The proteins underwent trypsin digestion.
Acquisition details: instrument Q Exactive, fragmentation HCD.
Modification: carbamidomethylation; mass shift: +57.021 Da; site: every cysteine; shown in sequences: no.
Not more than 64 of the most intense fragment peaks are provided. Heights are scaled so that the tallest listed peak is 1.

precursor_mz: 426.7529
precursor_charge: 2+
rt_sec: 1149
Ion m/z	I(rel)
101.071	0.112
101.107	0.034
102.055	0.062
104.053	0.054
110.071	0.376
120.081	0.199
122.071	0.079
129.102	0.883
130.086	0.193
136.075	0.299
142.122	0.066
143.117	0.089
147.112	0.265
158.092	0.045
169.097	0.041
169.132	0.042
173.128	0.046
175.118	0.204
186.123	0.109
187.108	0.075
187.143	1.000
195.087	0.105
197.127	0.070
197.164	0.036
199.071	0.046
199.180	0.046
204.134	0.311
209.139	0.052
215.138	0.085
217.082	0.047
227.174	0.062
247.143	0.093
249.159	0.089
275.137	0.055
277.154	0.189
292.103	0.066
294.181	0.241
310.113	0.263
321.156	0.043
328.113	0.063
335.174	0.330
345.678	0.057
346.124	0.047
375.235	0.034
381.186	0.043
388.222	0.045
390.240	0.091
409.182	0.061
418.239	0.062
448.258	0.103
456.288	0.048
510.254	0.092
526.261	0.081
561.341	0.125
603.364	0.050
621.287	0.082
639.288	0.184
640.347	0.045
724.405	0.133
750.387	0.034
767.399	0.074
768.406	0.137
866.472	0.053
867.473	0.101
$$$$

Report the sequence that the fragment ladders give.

Neutral precursor mass: 851.491 Da, from m/z 426.7529 at charge 2+.

y series, read from the C-terminus, starting from water plus a proton (19.018):
y1 147.112: +128.094 = K
y2 204.134: +57.022 = G
y3 335.174: +131.040 = M
y4 448.258: +113.084 = L/I
y5 561.341: +113.083 = L/I
y6 724.405: +163.064 = Y
From the final y ion to the whole peptide (MH+): 128.09 = K

Peptide: KYLIMGK | calculated mass: 851.494 Da. These steps cannot tell L from I.

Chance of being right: 99%
Ions assigned:
- 147.112: y1
- 204.134: y2
- 335.174: y3
- 448.258: y4
- 561.341: y5
- 724.405: y6
- 129.102: y1-H2O
- 130.086: y1-NH3
- 186.123: y2-H2O
- 187.108: y2-NH3
- 275.137: b2-NH3
- 388.222: b3-NH3
- 101.107: a1
- 418.239: prec-NH3 2+
- 390.240: internal-YLI
- 104.053: M immonium
- 136.075: Y immonium